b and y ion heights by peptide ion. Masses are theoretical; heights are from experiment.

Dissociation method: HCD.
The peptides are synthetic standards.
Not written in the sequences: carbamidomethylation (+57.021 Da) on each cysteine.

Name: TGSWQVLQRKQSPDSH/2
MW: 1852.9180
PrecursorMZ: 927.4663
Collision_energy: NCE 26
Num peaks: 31
156.077 242 y1
243.109 532 y2
432.188 48 b4
455.188 644 y4
542.221 612 y5
560.246 81 b5
647.847 64 y11^2
656.860 48 b11^2
659.315 129 b6
670.279 113 y6
700.376 48 b12^2
711.876 113 y12^2
772.399 64 b7
798.374 145 y7
804.916 113 y13^2
806.416 999 b14^2
848.432 129 y14^2
849.932 451 b15^2
876.942 64 y15^2
900.457 64 b8
954.475 177 y8
1056.558 145 b9
1082.534 177 y9
1184.653 290 b10
1195.618 306 y10
1294.686 161 y11
1312.712 370 b11
1399.744 306 b12
1422.745 64 y12
1611.824 177 b14
1698.856 32 b15

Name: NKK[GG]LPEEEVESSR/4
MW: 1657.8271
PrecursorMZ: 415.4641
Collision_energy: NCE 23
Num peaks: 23
175.095 50 y3^2
175.119 70 y1
239.616 20 y4^2
243.145 30 b2
262.151 120 y2
289.151 30 y5^2
299.687 70 b4^2
348.214 10 b5^2
349.183 879 y3
412.735 40 b6^2
477.256 180 b7^2
478.226 639 y4
515.602 20 y12^3
531.241 140 y9^2
541.777 999 b8^2
591.312 420 b9^2
598.367 170 b4
655.833 40 b10^2
706.337 10 y6
824.462 10 b6
835.379 20 y7
953.505 20 b7
1082.548 30 b8

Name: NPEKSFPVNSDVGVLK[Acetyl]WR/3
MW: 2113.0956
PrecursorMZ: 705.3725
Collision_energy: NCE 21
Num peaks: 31
175.119 40 y1
212.103 20 b2
322.698 50 y4^2
361.198 190 y2
372.232 50 y5^2
400.701 40 b7^2
400.742 20 y6^2
469.241 10 b4
507.256 60 b9^2
531.304 270 y3
550.772 40 b10^2
608.286 699 b11^2
644.388 470 y4
657.820 460 b12^2
686.331 270 b13^2
703.341 100 b6
706.388 110 y12^2
735.865 250 b14^2
743.456 180 y5
792.407 110 b15^2
800.478 999 y6
877.460 120 b16^2
887.486 20 y15^2
899.546 160 y7
952.007 20 y16^2
970.499 20 b17^2
1013.505 40 b9
1014.573 120 y8
1101.605 90 y9
1215.564 130 b11
1371.654 20 b13

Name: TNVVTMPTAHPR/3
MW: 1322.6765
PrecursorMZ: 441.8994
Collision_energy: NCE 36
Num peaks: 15
175.119 120 y1
205.119 20 y3^2
216.098 639 b2
272.172 270 y2
291.161 30 y5^2
315.166 90 b3
339.688 360 y6^2
405.208 20 y7^2
409.231 130 y3
480.268 250 y4
581.315 370 y5
678.368 999 y6
809.409 120 y7
910.456 170 y8
1009.525 20 y9

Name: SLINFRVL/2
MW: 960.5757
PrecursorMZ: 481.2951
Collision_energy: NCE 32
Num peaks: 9
132.102 70 y1
201.123 320 b2
314.207 20 b3
381.237 10 y6^2
387.271 50 y3
534.340 230 y4
648.383 999 y5
731.420 20 b6
761.467 929 y6

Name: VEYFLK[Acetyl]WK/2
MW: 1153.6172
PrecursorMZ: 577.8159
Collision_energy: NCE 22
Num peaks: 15
147.113 40 y1
229.118 719 b2
333.192 120 y2
392.182 150 b3
463.760 230 y6^2
503.298 190 y3
528.282 30 y7^2
539.250 40 b4
616.382 220 y4
652.334 50 b5
763.450 300 y5
822.440 50 b6
926.513 999 y6
1008.519 20 b7
1055.556 130 y7

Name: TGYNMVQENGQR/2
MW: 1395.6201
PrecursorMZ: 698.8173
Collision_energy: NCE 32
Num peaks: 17
159.076 60 b2
175.119 130 y1
303.178 40 y2
322.140 110 b3
360.199 110 y3
436.183 150 b4
474.242 230 y4
481.230 10 y8^2
567.223 130 b5
603.284 370 y5
666.292 40 b6
731.343 999 y6
830.411 849 y7
961.452 450 y8
1075.495 450 y9
1238.558 30 y10
1295.580 20 y11

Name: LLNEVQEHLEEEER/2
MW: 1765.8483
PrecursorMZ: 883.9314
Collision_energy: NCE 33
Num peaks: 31
175.119 290 y1
227.175 350 b2
304.162 430 y2
341.218 360 b3
433.204 210 y3
470.261 400 b4
535.741 30 y8^2
562.247 310 y4
569.329 100 b5
599.770 80 y9^2
649.305 270 y10^2
691.289 420 y5
697.388 40 b6
713.826 130 y11^2
770.847 519 y12^2
804.373 490 y6
826.430 50 b7
827.389 270 y13^2
941.432 859 y7
963.489 120 b8
1070.475 609 y8
1076.573 60 b9
1198.533 999 y9
1205.616 60 b10
1297.602 430 y10
1334.659 50 b11
1426.645 160 y11
1463.701 40 b12
1540.687 230 y12
1592.744 20 b13
1653.771 20 y13

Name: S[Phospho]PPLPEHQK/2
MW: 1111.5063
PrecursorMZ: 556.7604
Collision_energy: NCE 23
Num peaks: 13
147.113 40 y1
265.058 30 b2
275.171 60 y2
362.111 20 b3
412.230 50 y3
424.735 300 y7^2
473.261 999 y8^2
475.195 140 b4
638.326 599 y5
751.410 270 y6
838.349 40 b7
848.462 270 y7
966.408 30 b8

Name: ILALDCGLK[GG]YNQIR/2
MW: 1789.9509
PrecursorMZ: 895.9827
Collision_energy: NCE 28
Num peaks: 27
175.119 300 y1
227.175 739 b2
288.203 160 y2
298.213 999 b3
411.297 100 b4
416.262 180 y3
526.324 160 b5
530.305 460 y4
633.325 320 y9^2
686.354 60 b6
690.838 280 y10^2
693.368 929 y5
743.376 180 b7
747.380 390 y11^2
782.899 789 y12^2
839.441 549 y13^2
856.460 110 b8
935.506 889 y6
1048.590 240 y7
1098.598 180 b9
1105.611 669 y8
1261.661 60 b10
1265.642 729 y9
1380.669 979 y10
1493.753 300 y11
1564.790 270 y12
1616.846 30 b13

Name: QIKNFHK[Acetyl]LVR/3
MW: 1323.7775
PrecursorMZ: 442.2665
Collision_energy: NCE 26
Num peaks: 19
175.119 170 y1
242.150 30 b2
274.187 130 y2
279.192 80 y4^2
347.722 360 y5^2
370.245 20 b3
384.711 10 b6^2
387.271 490 y3
421.256 220 y6^2
469.764 90 b7^2
478.277 370 y7^2
542.325 869 y8^2
557.377 999 y4
575.840 10 b9^2
598.867 130 y9^2
694.436 160 y5
768.415 120 b6
841.504 70 y6
955.547 60 y7

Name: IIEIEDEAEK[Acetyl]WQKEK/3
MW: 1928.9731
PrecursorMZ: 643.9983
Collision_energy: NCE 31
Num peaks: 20
147.113 120 y1
227.175 370 b2
276.155 140 y2
356.218 150 b3
404.250 160 y3
532.309 150 y4
544.790 60 y8^2
609.312 120 y9^2
666.825 190 y10^2
718.388 230 y5
731.346 380 y11^2
787.888 519 y12^2
852.410 999 y13^2
888.494 210 y6
908.952 300 y14^2
1017.536 180 y7
1088.573 230 y8
1217.616 100 y9
1332.643 150 y10
1461.686 120 y11

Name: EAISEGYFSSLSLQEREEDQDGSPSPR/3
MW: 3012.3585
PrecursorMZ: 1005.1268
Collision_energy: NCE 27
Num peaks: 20
175.119 112 y1
201.087 462 b2
314.171 112 b3
456.257 37 y4
600.310 412 y6
751.329 87 y13^2
815.359 75 y14^2
843.396 275 y8
871.901 125 y15^2
915.417 237 y16^2
971.959 125 y17^2
1015.475 237 y18^2
1058.991 562 y19^2
1132.525 887 y20^2
1184.547 50 b11
1214.057 237 y21^2
1242.567 999 y22^2
1307.089 350 y23^2
1350.605 912 y24^2
1407.147 87 y25^2